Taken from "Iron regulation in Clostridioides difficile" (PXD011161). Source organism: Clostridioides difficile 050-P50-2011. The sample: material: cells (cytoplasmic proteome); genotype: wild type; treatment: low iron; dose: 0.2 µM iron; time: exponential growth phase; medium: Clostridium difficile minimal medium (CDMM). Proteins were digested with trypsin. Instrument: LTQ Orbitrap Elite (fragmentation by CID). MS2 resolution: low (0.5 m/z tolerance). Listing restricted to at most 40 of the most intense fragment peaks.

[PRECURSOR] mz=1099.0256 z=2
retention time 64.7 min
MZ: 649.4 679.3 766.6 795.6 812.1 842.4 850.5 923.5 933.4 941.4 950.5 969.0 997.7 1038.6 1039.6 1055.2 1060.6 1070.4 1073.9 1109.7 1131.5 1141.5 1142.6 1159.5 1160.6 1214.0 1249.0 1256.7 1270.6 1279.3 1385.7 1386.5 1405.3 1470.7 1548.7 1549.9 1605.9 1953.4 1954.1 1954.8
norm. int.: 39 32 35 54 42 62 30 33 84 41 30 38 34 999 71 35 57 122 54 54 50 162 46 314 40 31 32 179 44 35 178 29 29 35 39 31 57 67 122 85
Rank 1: FLSDEGYEFAPVDQNQIPK (prob. 99%)
Elemental formula: C100H145N23O33
Calculated monoisotopic mass: 2196.0375 Da
Explained intensity: 77%
Bonds covered: 10 of 18
Precursor neutral mass: 2196.037 Da
Interpreted peaks: 1038.6 [y(9)], 1159.5 [b(10)], 1256.7 [y(11)], 1385.7 [y(12)], 1141.5 [b(10)-H2O], 1070.4 [b(9)-H2O], 1954.1 [b(17)], 1039.6 [y(9)+i], 842.4 [y(7)], 1605.9 [y(14)], 1060.6 [a(9)], 1109.7 [y(10)], 1131.5 [a(10)], 1142.6 [b(10)-H2O+i], 1160.6 [b(10)+i], 649.4 [b(6)], 1548.7 [y(13)], 969.0 [y(17)^2], 1470.7 [b(13)], 1549.9 [y(13)+i], 1386.5 [y(12)+i]